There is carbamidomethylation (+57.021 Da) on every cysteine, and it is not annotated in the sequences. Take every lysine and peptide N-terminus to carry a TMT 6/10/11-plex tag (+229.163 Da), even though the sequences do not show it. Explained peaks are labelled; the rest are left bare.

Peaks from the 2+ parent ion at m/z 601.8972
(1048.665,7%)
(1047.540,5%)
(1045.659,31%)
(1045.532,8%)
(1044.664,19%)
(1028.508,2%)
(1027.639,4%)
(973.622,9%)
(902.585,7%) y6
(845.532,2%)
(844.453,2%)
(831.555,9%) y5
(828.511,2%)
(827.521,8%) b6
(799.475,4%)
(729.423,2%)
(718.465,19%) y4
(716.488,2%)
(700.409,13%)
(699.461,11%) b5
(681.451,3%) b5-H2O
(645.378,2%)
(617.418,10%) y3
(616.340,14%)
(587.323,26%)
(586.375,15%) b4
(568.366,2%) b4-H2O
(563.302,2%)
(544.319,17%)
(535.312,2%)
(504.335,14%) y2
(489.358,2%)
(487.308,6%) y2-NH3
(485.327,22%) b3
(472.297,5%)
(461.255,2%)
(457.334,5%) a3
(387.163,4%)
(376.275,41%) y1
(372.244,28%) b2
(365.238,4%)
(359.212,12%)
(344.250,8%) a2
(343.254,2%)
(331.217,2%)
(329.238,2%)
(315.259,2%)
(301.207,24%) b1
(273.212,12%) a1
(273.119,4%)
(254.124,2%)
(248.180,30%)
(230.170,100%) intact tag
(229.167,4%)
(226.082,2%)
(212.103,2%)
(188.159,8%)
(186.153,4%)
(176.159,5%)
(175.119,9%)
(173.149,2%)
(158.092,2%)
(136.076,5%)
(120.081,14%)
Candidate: AAITLQK
Confidence: 0.99
Theoretical neutral mass: 1201.7800 Da
Precursor error: -0.1 ppm
Cleavages seen: 6 of 6
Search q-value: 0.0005
Species: Homo sapiens
Residues the ladder does not order: none

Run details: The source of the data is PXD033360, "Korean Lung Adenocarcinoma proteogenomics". This sample is of Homo sapiens origin. Sample details: material: lung tissue; clinical group: never-smoker lung adenocarcinoma without EGFR or ALK alteration; extract: tryptic peptides, high-pH reversed-phase fraction, global proteome; fraction: 21. The protein sample was treated with trypsin for digestion. Measured on Q Exactive (HCD).